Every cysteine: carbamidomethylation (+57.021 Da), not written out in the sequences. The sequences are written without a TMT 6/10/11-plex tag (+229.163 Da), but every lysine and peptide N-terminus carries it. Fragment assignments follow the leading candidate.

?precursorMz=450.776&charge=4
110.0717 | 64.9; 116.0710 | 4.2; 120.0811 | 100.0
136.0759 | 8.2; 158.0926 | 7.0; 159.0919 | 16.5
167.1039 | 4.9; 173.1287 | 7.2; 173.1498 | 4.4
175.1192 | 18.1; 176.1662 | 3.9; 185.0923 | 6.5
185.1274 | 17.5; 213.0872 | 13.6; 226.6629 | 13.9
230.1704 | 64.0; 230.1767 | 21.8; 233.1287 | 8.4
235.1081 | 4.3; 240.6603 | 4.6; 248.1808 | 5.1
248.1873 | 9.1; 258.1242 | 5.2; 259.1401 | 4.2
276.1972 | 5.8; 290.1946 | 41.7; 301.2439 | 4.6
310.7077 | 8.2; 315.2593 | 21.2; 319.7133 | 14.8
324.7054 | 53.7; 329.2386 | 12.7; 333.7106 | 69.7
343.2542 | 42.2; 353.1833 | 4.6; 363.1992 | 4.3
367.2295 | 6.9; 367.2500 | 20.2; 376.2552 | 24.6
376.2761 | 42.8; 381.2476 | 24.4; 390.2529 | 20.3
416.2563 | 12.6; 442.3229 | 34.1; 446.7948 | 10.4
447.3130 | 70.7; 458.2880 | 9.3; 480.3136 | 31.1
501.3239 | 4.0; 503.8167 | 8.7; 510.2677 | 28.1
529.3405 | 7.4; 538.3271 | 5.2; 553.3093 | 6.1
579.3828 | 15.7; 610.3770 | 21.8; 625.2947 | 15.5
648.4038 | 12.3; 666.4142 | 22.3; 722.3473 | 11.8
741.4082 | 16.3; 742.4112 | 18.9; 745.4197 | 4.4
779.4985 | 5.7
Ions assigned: 376.2761 -> y1+ +K, 447.3130 -> y2+ +A, 610.3770 -> y3+ +Y, 329.2386 -> b1+ +V, 442.3229 -> b2+ +I, 579.3828 -> b3+ +H, 290.1946 -> b3++, 666.4142 -> b4+ +S, 333.7106 -> b4++, 779.4985 -> b5+ +I, 390.2529 -> b5++, 446.7948 -> b6++ +L, 503.8167 -> b7++ +N, 648.4038 -> b4-H2O+, 324.7054 -> b4-H2O++, 381.2476 -> b5-H2O++, 538.3271 -> b8-H2O++, 301.2439 -> a1+, 185.0923 -> int. SP, 235.1081 -> int. YA, 110.0717 -> Imm-H, 136.0759 -> Imm-Y, 230.1704 -> intact tag
Proposed sequence: VIHSILNSPYAK, 0.99
Modified residues: only the fixed ones
Theoretical neutral mass: 1799.0711 Da
Intensity explained: 52%
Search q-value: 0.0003
Neutral mass: 1799.075 Da

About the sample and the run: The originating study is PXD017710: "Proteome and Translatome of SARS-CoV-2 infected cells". This sample is of Homo sapiens origin. Conditions of this sample: run type: fraction series; material: cells; fraction: 8. The proteins underwent trypsin digestion. Acquisition: HCD on Q Exactive HF.